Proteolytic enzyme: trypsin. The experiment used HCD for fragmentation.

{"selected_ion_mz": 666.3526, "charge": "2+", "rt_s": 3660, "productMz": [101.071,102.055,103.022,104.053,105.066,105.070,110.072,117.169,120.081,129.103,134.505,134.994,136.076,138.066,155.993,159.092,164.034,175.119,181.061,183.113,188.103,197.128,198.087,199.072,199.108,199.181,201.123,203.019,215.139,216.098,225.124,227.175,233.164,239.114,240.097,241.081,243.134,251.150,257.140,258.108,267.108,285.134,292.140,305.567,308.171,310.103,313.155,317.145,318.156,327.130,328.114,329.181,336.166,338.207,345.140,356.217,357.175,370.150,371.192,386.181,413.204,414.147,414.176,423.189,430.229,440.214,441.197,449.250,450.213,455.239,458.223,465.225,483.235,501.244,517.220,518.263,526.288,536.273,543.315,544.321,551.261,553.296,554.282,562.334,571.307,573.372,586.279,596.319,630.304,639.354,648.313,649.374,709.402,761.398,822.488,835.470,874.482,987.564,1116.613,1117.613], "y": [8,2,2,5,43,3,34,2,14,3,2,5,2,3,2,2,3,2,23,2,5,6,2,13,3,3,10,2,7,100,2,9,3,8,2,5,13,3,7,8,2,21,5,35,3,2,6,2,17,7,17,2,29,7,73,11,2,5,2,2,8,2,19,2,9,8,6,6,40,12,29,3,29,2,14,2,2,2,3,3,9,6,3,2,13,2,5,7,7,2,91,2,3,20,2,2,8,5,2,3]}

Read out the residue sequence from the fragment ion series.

Since the precursor at m/z 666.3526 has charge 2+, its neutral mass is 1330.691 Da.

y ladder, starting at 19.018 for water plus a proton, read from the C-terminus:
y2 313.155: +294.137 = tentatively F + F
y3 450.213: +137.058 = H
y4 551.261: +101.048 = T
y5 648.313: +97.052 = P
y6 761.398: +113.085 = L/I
y7 874.482: +113.084 = L/I
y8 987.564: +113.082 = L/I
y9 1116.613: +129.049 = E
Step from the last y ion to MH+: 215.08 = a mass that would fit N + T, or Q + S

b-ion series, N-terminus onward, starting at 1.007 (a proton):
b2 216.098: +215.091 = a mass that would fit N + T, or Q + S
b3 345.140: +129.042 = E
b4 458.223: +113.083 = L/I
b5 571.307: +113.084 = L/I

So far the sequence reads [215.091 Da]ELLLPTH[294.137 Da], with masses in place of the unread parts. Read L as L or I.

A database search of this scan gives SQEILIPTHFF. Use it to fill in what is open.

- SQ: calculated 215.091, observed 215.091
- FF: calculated 294.137, observed 294.137
Its calculated mass is 1330.692 Da, and the precursor gives 1330.691.

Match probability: 99%
What each peak is: 216.098 is b2, 648.313 is y5, 345.140 is b3, 450.213 is y3, 110.072 is imm H, 336.166 is internal PTH, 483.235 is internal PTHF, 458.223 is b4, 285.134 is internal HF, 761.398 is y6, 328.114 is b3-NH3, 318.156 is internal PTH-H2O, 120.081 is imm F, 199.072 is b2-NH3, 571.307 is b5, 243.134 is internal EI, 356.217 is internal EIL, 551.261 is y4, 430.229 is a4, 227.175 is internal IL, 258.108 is internal QE, 101.071 is imm Q, 239.114 is internal TH, 440.214 is b4-H2O, 874.482 is y7, 215.139 is internal EI-CO, 630.304 is y5-H2O, 338.207 is internal EIL-H2O, 257.140 is internal HF-CO, 327.130 is b3-H2O, 313.155 is y2, 441.197 is b4-NH3, 553.296 is b5-H2O, 449.250 is internal IPTH, 987.564 is y8, 188.103 is a2, 1117.613 is y9 isotope, 199.108 is internal PT, 199.181 is internal IL-CO, 543.315 is a5, 554.282 is b5-NH3, 1116.613 is y9, 198.087 is b2-H2O, 240.097 is internal QE-H2O, 102.055 is imm E, 371.192 is internal QEI, 225.124 is internal EI-H2O, 317.145 is a3, 386.181 is internal THF